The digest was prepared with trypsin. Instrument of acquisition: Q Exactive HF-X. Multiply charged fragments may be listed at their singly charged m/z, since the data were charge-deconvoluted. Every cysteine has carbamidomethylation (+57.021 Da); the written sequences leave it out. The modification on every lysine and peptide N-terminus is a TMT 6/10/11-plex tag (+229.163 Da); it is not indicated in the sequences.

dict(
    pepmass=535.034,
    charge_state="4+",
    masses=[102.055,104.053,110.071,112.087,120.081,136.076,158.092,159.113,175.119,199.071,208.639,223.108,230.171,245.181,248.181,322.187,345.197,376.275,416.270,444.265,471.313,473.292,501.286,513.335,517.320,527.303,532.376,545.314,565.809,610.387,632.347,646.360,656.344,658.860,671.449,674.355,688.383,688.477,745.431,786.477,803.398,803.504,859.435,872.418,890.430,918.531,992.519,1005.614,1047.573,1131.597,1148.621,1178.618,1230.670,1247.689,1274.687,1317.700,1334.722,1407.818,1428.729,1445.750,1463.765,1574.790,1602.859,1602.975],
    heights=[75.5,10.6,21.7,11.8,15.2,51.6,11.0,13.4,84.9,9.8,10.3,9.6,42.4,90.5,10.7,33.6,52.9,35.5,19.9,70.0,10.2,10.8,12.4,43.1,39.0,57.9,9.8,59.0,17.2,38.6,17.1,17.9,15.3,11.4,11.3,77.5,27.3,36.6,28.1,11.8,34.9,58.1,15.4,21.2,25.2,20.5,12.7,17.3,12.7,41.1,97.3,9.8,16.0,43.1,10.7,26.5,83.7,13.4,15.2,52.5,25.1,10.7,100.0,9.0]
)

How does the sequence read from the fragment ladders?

Converting the precursor at m/z 535.034 (4+) to neutral mass gives 2136.107 Da.

The y ladder begins at 19.018 (water plus a proton) and is read from the C-terminus:
y1 175.119: +156.101 = R
y3 688.477: +513.358 = perhaps K(+229.16) + R (order unknown)
y4 803.504: +115.027 = D
y5 918.531: +115.027 = D
y6 1047.573: +129.042 = E
y7 1148.621: +101.048 = T
y8 1247.689: +99.068 = V
y9 1334.722: +87.033 = S
y10 1463.765: +129.043 = E
How far from the last y ion to MH+? 673.35 = a stretch that the mass alone does not identify

Stepping through the b ions from the N-terminus, beginning from a proton (1.007):
b1 345.197: +344.190 = D with the terminal +229.16
b2 444.265: +99.068 = V
b3 545.314: +101.049 = T
b4 674.355: +129.041 = E
b5 803.398: +129.043 = E
b6 890.430: +87.032 = S

These singly charged ions give only part of the sequence: DVTEESVTEDD<gap 513.358>R.

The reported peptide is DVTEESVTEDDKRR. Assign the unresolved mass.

513.358 Da is K(tmt)R, whose residues add up to 513.359.
Calculated mass 2136.106 Da; observed 2136.107 Da.

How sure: near certain
Annotated peaks: 1148.62 [y7] | 175.12 [y1] | 1334.72 [y9] | 674.36 [b4] | 102.06 [imm(E)] | 444.27 [b2] | 545.31 [b3] | 803.50 [y4] | 527.30 [b3-H2O] | 345.20 [b1] | 1445.75 [y10-H2O] | 1247.69 [y8] | 230.17 [cleaved tag] | 1131.60 [y7-NH3] | 517.32 [a3] | 688.48 [y3] | 803.40 [b5] | 1317.70 [y9-NH3] | 890.43 [b6] | 1463.77 [y10] | 872.42 [b6-H2O] | 918.53 [y5] | 416.27 [a2] | 646.36 [a4] | 565.81 [y7-H2O++] | 1230.67 [y8-NH3] | 656.34 [b4-H2O] | 1047.57 [y6] | 112.09 [imm(R-NH3)] | 786.48 [y4-NH3] | 658.86 [y9-H2O++] | 671.45 [y3-NH3] | 158.09 [y1-NH3] | 473.29 [internal-DK] | 1574.79 [y11-H2O]